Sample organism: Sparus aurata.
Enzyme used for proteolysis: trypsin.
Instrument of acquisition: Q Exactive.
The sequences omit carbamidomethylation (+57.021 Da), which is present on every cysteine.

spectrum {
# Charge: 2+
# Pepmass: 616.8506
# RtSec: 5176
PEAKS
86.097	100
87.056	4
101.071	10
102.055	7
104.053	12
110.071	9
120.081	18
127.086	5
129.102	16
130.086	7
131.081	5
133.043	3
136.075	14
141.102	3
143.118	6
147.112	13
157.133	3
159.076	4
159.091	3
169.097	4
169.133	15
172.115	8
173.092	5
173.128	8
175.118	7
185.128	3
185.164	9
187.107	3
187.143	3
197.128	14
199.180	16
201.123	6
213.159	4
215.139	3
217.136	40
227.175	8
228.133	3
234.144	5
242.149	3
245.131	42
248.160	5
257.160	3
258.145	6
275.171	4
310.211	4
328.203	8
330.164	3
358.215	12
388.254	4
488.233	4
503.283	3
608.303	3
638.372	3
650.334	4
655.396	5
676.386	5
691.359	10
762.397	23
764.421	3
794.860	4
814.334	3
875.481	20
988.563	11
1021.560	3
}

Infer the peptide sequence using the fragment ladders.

With a charge of 2+, the precursor at m/z 616.8506 amounts to 1231.687 Da as a neutral molecule.

We read the y series from the C-terminus, starting from water plus a proton (19.018):
y1 147.112: +128.094 = K
y2 275.171: +128.059 = Q
y3 388.254: +113.083 = L/I
y4 503.283: +115.029 = D
y6 691.359: +188.076 = a gap that could be G + M, or S + T
y7 762.397: +71.038 = A
y8 875.481: +113.084 = L/I
y9 988.563: +113.082 = L/I
Gap between the last y ion and the whole peptide (MH+): 244.13 = a gap that could be F + P, or L/I + M

Beginning at a proton (1.007), read the b ions from the N-terminus:
b2 245.131: +244.124 = a gap that could be F + P, or L/I + M
b3 358.215: +113.084 = L/I

Putting the steps together: [gap 244.124]LLA[gap 188.076]DLQK. This is not a full sequence. I and L are not distinguished.

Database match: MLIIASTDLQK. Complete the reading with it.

Gap 244.124 -> ML (244.125)
Gap 188.076 -> ST (188.080)
The whole peptide comes to 1231.685 Da, against 1231.687 measured.

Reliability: 99%
Labelled peaks: immonium L/I (86.097); immonium Q (101.071); immonium M (104.053); y1-H2O (129.102); y1-NH3 (130.086); internal AS-CO (131.081); y1 (147.112); internal IA-CO (157.133); internal AS (159.076); internal IA (185.128); internal LI-CO (199.180); a2 (217.136); internal LI (227.175); internal LQ (242.149); b2 (245.131); y2-H2O (257.160); y2-NH3 (258.145); y2 (275.171); internal TDL (330.164); b3 (358.215); y3 (388.254); y4 (503.283); y6 (691.359); y7 (762.397); y8 (875.481); y9 (988.563)